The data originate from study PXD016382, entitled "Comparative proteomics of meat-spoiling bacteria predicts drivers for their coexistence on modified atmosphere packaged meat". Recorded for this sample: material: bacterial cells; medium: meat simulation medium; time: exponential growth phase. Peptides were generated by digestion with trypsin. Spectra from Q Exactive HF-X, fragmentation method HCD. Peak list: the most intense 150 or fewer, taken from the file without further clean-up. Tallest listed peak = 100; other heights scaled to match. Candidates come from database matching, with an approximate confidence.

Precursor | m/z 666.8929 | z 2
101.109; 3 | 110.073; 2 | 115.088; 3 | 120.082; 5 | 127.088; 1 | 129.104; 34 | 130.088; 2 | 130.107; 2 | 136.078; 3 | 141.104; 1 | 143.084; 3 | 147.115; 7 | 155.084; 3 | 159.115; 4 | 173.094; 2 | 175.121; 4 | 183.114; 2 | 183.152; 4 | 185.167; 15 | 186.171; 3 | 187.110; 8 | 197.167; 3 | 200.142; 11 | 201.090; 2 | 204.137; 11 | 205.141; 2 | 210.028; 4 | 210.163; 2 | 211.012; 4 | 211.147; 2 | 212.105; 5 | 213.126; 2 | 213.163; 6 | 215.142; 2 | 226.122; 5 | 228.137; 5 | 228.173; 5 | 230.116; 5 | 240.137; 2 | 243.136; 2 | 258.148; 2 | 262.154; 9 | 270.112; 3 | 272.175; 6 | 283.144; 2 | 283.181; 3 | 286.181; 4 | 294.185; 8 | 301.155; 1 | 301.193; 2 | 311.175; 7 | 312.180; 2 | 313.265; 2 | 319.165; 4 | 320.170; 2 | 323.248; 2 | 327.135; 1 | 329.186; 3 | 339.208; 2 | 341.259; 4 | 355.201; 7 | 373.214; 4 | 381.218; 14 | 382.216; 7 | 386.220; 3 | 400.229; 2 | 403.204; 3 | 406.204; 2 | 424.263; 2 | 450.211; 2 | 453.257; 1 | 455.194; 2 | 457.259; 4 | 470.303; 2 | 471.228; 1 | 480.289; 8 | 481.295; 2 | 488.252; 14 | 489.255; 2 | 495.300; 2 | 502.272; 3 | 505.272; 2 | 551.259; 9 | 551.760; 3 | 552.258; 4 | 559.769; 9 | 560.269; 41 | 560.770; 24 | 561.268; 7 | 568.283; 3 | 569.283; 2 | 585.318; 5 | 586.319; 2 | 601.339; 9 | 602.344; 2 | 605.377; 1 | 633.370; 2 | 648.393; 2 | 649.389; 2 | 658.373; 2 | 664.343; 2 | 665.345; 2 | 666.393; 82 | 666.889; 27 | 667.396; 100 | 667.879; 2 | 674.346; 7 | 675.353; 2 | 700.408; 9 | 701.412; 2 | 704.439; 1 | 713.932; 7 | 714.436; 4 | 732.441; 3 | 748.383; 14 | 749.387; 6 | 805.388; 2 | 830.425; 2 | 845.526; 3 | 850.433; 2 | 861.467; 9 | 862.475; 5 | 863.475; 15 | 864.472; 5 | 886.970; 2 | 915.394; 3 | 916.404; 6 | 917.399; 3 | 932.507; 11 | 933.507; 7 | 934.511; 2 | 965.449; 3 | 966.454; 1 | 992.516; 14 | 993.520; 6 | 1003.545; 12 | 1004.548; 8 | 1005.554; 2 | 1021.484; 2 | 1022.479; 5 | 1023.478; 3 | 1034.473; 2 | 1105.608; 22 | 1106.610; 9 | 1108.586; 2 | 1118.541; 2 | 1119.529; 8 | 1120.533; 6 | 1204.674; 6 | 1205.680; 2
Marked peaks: a1 101.109 | immonium Y 136.078 | y1 175.121 | b2-H2O 210.163 | b2-NH3 211.147 | b2 228.173 | y2 262.154 | a3 313.265 | b3-H2O 323.248 | b3 341.259 | internal IEY 406.204 | b4 470.303 | y4-NH3 471.228 | y4 488.252 | y4 iso1 489.255 | internal VIEY 505.272 | y5 601.339 | y5 iso1 602.344 | a5 605.377 | b5 633.370 | precursor-NH3(2+) 658.373 | precursor(2+) 666.889 | y6 700.408 | y6 iso1 701.412 | a6 704.439 | b6 732.441 | b7 845.526 | y7 863.475 | y7 iso1 864.472 | y8 992.516 | y8 iso1 993.520 | y9 1105.608 | y9 iso1 1106.610 | y10 1204.674 | y10 iso1 1205.680
First choice: KVIEYVIPESR (90%)
Modified residues: none
Precursor error: +19.8 ppm
Bond coverage: 9 of 10
Measured neutral mass: 1331.771 Da